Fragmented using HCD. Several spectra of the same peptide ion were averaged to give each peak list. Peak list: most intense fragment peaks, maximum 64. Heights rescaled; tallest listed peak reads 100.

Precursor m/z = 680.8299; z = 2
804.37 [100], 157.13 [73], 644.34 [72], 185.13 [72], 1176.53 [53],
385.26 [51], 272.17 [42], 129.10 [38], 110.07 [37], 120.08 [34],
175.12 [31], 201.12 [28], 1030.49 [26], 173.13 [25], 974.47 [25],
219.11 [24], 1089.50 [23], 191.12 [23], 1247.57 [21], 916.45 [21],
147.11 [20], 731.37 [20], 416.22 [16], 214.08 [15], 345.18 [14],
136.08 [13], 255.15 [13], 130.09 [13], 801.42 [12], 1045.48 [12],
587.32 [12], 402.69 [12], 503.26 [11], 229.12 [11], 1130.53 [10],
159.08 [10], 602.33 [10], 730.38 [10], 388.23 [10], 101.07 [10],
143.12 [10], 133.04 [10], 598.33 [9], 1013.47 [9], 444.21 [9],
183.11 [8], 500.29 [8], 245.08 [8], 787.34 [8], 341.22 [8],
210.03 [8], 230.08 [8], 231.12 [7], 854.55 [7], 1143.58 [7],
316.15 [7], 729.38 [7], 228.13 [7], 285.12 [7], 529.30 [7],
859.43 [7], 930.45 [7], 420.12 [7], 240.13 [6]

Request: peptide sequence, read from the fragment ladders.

A precursor at m/z 680.8299 with charge 2+ means a neutral mass of 1359.645 Da.

y ladder from the C-terminus, baseline water + proton = 19.018:
y1 175.12: +156.10 = R
y2 272.17: +97.05 = P
y3 385.26: +113.09 = L/I
y4 500.29: +115.03 = D
y5 587.32: +87.03 = S
y6 644.34: +57.02 = G
y? 804.37: +160.03 = maybe C + G; order not shown
y? 974.47: +170.10 = maybe A + V, or G + L/I; order not shown
y? 1176.53: +202.06 = maybe A + M, or C + V, or D + S; order not shown
y? 1247.57: +71.04 = A
From the last y ion to the whole peptide (MH+): 113.08 = L/I

b ladder as read from the N-terminus, with a proton (1.007) as the base:
b2 185.13: +184.12 = maybe A + L/I; order not shown
b? 444.21: +259.08 = maybe M + Q; order not shown
b? 1089.50: +645.29 = an unread stretch
MH+ - H2O - last b ion: 253.14 = maybe P + R; order not shown

Between the cleavages of b 444.21 and y 974.47, by the precursor mass: 57.02 = G
Between the cleavages of b 444.21 and y 804.37, by the precursor mass: 113.08 = L/I

The steps fix LA[202.06]GL[160.03]GSDLPR, where a mass stands for residues that they leave open. Any L could be I.

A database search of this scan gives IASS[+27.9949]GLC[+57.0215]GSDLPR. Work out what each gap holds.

The gap of 202.06 is SS[+27.9949], calculated 202.059.
The gap of 160.03 is C[+57.0215], calculated 160.031.
Total: 1359.645 Da calculated, 1359.645 Da from the precursor.

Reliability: 95%
Fragment ions: Imm-C(cam) (133.04) | a_2 (157.13) | int AS (159.08) | y_1 (175.12) | b_2 (185.13) | int DL-CO (201.12) | int DL (229.12) | y_2-NH3 (255.15) | y_2 (272.17) | int SDL (316.15) | y_3 (385.26) | y_7++ (402.69) | a_5 (416.22) | int C[+57.0215]GSD (420.12) | b_5 (444.21) | y_4 (500.29) | y_5 (587.32) | y_6 (644.34) | y_7-NH3 (787.34) | y_7 (804.37) | y_9 (974.47) | b_11 (1089.50) | y_11 (1176.53) | y_12 (1247.57)